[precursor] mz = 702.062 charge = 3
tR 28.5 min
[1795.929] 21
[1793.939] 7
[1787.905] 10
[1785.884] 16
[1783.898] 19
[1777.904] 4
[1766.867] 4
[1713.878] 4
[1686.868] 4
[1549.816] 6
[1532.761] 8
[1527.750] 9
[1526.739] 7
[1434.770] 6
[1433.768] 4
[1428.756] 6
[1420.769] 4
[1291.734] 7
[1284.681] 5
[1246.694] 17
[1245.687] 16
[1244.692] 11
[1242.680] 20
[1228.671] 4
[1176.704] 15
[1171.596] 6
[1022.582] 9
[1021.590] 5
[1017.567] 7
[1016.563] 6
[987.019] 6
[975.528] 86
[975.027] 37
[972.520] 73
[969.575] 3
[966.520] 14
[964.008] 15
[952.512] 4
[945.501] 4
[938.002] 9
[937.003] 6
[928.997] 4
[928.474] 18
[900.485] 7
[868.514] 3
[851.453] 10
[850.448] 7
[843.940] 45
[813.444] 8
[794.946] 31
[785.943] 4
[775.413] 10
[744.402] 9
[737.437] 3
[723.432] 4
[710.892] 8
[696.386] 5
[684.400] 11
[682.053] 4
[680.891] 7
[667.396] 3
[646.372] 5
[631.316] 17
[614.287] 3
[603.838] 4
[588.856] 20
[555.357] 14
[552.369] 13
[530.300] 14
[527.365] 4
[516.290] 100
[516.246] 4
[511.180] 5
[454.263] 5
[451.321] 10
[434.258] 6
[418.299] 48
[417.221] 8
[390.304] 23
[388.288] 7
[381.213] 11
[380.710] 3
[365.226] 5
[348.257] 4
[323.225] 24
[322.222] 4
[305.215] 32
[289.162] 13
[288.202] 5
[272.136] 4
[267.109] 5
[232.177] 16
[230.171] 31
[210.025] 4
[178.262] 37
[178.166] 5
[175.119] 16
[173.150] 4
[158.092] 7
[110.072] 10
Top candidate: [+304.2071]-IHEEDK[+304.2071]IDVQGGR
Certainty: very high
Intensity explained: 41%
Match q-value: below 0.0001
Protein's organism: Mus musculus
Order not shown by the fragments: none
Identified fragments: 110.072 is imm H, 158.092 is y1-NH3, 175.119 is y1, 272.136 is y3-NH3, 289.162 is y3, 305.215 is cleaved tag, 390.304 is a1, 417.221 is y4, 418.299 is b1, 511.180 is internal HEED, 516.290 is y5, 527.365 is a2, 555.357 is b2, 588.856 is y8(2+), 614.287 is y6-NH3, 631.316 is y6, 646.372 is y9(2+), 680.891 is b6(2+), 684.400 is b3, 696.386 is p-NH3(3+), 710.892 is y10(2+), 737.437 is b7(2+), 744.402 is y7, 775.413 is y11(2+), 785.943 is b8-H2O(2+), 794.946 is b8(2+), 813.444 is b4, 843.940 is y12(2+), 928.474 is b5, 1176.704 is y8, 1291.734 is y9, 1420.769 is y10, 1549.816 is y11, 1686.868 is y12

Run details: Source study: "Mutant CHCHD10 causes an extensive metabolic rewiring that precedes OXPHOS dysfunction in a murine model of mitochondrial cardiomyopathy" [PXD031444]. Sampled organism(s): Mus musculus. Conditions of this sample: material: heart. Digestion protease: trypsin. Spectra from Orbitrap Fusion Lumos, fragmentation method HCD.